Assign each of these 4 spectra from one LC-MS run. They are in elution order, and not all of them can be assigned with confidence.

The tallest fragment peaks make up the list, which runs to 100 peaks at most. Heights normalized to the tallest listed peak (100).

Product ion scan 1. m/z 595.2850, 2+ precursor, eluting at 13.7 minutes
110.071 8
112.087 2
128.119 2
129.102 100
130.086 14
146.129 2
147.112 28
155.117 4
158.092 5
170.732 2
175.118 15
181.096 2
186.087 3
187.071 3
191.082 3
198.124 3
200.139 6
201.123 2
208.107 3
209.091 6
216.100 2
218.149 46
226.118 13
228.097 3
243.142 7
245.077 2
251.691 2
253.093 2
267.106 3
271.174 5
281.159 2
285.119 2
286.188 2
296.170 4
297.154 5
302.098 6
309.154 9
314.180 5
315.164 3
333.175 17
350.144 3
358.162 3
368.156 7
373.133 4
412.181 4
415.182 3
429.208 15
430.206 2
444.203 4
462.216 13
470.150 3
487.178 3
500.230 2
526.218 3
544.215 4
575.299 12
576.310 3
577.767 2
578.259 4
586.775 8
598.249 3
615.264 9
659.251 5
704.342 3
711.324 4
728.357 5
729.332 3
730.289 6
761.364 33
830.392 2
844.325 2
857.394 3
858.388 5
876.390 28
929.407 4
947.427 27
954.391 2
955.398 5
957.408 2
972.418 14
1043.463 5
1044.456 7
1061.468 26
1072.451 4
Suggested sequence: unidentified
Precursor neutral mass: 1188.555 Da

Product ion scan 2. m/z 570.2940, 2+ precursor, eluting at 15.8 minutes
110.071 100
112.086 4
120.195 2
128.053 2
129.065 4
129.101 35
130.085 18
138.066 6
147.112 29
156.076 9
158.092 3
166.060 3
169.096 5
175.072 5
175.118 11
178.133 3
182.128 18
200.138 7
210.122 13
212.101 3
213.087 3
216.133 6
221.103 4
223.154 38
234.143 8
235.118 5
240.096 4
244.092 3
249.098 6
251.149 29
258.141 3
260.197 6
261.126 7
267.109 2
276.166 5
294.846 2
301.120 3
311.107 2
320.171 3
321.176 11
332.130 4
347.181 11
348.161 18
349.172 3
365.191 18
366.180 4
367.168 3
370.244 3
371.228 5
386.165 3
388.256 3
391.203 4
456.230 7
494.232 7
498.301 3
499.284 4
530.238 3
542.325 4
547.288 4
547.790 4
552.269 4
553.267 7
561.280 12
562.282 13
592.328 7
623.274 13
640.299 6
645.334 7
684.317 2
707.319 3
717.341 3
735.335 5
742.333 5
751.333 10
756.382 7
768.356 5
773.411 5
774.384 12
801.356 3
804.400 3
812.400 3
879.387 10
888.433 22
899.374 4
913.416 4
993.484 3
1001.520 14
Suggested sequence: none found
Precursor neutral mass: 1138.573 Da

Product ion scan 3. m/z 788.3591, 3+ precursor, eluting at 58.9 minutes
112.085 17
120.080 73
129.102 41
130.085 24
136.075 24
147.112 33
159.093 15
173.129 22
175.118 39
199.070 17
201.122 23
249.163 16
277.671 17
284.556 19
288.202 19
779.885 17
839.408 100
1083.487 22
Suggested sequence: unassigned
Precursor neutral mass: 2362.055 Da

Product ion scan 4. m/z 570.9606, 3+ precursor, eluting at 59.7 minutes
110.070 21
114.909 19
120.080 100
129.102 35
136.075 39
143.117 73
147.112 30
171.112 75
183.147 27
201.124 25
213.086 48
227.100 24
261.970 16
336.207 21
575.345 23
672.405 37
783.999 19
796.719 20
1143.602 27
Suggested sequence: no confident match
Precursor neutral mass: 1709.860 Da

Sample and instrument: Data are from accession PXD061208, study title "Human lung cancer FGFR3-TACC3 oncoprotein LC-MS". Organism(s): Homo sapiens. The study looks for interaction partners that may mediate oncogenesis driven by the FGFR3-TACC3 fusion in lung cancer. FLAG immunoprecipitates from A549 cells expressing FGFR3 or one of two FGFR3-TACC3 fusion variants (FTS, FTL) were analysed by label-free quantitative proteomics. Sample details: strain: A549; material: cell lysate immunoprecipitate; genotype: FGFR3 overexpression; extract: anti-FLAG immunoprecipitation. The protein sample was treated with trypsin for digestion. Fragment spectra were generated by HCD and measured on Orbitrap Exploris 480.